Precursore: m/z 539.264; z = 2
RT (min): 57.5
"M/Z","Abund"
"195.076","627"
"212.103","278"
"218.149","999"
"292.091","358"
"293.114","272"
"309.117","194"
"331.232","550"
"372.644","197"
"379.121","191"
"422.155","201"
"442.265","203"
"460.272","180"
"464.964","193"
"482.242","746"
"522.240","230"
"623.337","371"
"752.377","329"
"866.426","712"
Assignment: unassigned

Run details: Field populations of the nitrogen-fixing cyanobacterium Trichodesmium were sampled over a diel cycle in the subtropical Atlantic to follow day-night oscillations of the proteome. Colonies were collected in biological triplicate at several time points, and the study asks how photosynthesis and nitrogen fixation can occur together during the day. Conditions of this sample: organism: Trichodesmium; material: colonies of mixed morphology; setting: open ocean surface, subtropical Atlantic; extract: SDS protein extract, tryptic digest. The digestion used trypsin. Source instrument: Q Exactive HF.